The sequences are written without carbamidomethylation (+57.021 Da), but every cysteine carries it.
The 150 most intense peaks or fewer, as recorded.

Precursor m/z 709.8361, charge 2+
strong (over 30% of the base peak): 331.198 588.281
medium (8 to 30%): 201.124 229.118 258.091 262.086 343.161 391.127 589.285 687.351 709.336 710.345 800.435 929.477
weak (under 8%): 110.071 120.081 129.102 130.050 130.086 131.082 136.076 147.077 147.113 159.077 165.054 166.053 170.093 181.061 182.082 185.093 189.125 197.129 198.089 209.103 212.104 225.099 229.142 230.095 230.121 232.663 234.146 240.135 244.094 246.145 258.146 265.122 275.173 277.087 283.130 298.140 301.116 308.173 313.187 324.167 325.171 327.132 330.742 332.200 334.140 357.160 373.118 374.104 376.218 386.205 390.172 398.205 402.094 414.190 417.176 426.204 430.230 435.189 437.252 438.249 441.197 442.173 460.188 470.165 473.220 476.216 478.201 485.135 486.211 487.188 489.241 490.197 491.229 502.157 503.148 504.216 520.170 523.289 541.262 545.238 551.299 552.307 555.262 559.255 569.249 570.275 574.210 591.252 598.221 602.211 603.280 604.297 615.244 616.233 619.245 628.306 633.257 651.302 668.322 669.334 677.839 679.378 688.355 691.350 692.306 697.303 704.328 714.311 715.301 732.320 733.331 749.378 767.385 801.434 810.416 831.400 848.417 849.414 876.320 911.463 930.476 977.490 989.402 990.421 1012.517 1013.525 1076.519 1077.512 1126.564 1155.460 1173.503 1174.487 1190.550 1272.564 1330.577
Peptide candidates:
  VENM(+15.99)ELVPCPSK (confidence 0.99)
Formula: C59H99N15O21S2 | Calculated monoisotopic mass: 1417.6581 Da | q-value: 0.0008
Interpreted peaks: 129.102 = y1-H2O, 130.086 = y1-NH3, 147.113 = y1, 185.093 = PS internal, 197.129 = VP internal, 201.124 = a2, 229.118 = b2, 230.095 = PC-CO internal, 230.121 = b2+i, 234.146 = y2, 244.094 = EN internal, 258.091 = PC internal, 262.086 = NM(+15.99) internal, 277.087 = M(+15.99)E internal, 313.187 = y3-H2O, 331.198 = y3, 332.200 = y3+i, 343.161 = b3, 357.160 = VPC internal, 373.118 = ENM(+15.99)-H2O internal, 390.172 = M(+15.99)EL internal, 391.127 = ENM(+15.99) internal, 442.173 = PCPS internal, 473.220 = y4-H2O, 489.241 = M(+15.99)ELV internal, 490.197 = b4, 491.229 = y4, 504.216 = NM(+15.99)EL internal, 520.170 = ENM(+15.99)E internal, 570.275 = y5-H2O, 588.281 = y5, 589.285 = y5+i, 602.211 = b5-NH3, 619.245 = b5, 651.302 = y11-H2O^2, 668.322 = b6-CH4SO, 669.334 = y6-H2O, 677.839 = prec-CH4SO^2, 687.351 = y6, 688.355 = y6+i, 704.328 = a6, 714.311 = b6-H2O, 715.301 = b6-NH3, 732.320 = b6, 800.435 = y7, 801.434 = y7+i, 831.400 = b7, 911.463 = y8-H2O, 929.477 = y8, 930.476 = y8+i, 1012.517 = y9-CH4SO, 1013.525 = y9-CH4SO+i, 1076.519 = y9, 1126.564 = y10-CH4SO, 1190.550 = y10, 1272.564 = b11

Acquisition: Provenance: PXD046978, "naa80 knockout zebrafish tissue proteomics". Organism(s): Danio rerio. Sample conditions: material: gut; genotype: wild type. Digestion protease: trypsin. The instrument was Orbitrap Exploris 480, and the fragmentation method was HCD.